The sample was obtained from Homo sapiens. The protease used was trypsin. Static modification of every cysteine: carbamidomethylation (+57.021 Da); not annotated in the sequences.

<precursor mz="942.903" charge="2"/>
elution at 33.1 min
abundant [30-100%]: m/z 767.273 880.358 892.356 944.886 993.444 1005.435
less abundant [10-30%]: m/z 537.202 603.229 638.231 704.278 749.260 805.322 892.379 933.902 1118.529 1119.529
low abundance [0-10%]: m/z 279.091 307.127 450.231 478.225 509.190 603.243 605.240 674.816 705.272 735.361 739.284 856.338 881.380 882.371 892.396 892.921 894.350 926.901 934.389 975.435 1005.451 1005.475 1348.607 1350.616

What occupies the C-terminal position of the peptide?
Arginine [R].

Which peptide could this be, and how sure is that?
- DYEETELISTTANY(+79.97)R, probability 0.99

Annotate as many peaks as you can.
603.229 y4
638.231 b5
674.816 y11^2
704.278 y5
749.260 b6-H2O
767.273 b6
805.322 y6
880.358 b7
892.356 y7
933.902 parent-H2O^2
934.389 parent-NH3^2
975.435 b8-H2O
993.444 b8
1005.435 y8
1118.529 y9
1119.529 y9 M+1
1348.607 y11

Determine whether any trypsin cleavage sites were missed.
None were missed.

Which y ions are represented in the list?
y4, y5, y6, y7, y8, y9 and y11.

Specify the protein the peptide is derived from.
Protein Red (IK, Q13123), residues 113 to 127.

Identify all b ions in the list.
b5, b6, b7 and b8.